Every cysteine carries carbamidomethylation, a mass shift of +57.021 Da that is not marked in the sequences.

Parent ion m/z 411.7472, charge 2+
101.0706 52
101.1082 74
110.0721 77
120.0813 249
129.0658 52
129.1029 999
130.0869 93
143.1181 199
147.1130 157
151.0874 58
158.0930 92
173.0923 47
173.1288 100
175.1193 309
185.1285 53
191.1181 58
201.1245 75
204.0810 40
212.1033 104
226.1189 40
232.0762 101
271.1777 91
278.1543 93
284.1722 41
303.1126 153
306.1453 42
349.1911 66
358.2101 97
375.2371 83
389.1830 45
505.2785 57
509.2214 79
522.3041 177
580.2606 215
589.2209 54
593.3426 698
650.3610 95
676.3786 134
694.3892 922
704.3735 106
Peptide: KTAFSIR (very high)
Modifications: none
Elemental formula: C37H63N11O10
Calculated mass: 821.4759 Da
Mass error: +4.7 ppm
Share of listed intensity explained: 52%
Observed mass: 821.480 Da
Order not shown by the fragments: S5-I6
Fragment matches: a(1) 101.1082, immonium F 120.0813, y(1)-17 158.0930, int(TA) 173.0923, int(SI-28) 173.1288, y(1) 175.1193, int(SI) 201.1245, y(2)-17 271.1777, int(AFS) 306.1453, y(3)-17 358.2101, y(3) 375.2371, y(4)-17 505.2785, y(4) 522.3041, y(5) 593.3426, y(6)-18 676.3786, y(6) 694.3892

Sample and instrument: The sample: material: cell pellet. Digestion was done with trypsin. The mass spectrometer was Q Exactive.